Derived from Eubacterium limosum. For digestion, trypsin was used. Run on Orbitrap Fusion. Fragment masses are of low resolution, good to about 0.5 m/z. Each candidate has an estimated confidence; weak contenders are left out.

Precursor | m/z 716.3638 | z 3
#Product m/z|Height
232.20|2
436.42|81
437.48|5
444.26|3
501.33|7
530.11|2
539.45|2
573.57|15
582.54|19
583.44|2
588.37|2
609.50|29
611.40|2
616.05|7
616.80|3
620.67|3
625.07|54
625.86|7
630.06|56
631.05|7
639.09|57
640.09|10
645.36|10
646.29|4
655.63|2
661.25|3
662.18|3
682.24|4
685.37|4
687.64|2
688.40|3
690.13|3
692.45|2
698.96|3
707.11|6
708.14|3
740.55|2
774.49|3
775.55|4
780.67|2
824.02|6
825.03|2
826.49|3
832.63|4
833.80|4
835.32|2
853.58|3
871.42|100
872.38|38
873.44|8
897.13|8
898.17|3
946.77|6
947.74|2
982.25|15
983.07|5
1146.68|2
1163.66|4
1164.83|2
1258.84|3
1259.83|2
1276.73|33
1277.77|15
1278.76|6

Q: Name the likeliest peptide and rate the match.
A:
1. IAAVENIDIHSIPEGSGPDGR 99%

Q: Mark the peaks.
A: [(871.42, "y9"), (436.42, "y9^2"), (639.09, "b12^2"), (630.06, "b12-H2O^2"), (872.38, "y9 M+1"), (1276.73, "b12"), (582.54, "b11^2"), (982.25, "y19^2"), (1277.77, "b12 M+1"), (573.57, "b11-H2O^2"), (645.36, "y7"), (897.13, "y17^2"), (501.33, "y5"), (946.77, "y18^2"), (646.29, "y7 M+1"), (832.63, "y16^2"), (775.55, "y15^2"), (1163.66, "b11"), (826.49, "b8"), (444.26, "y4"), (774.49, "y8"), (687.64, "b13^2"), (588.37, "y6"), (232.20, "y2"), (780.67, "b15^2"), (1164.83, "b11 M+1")]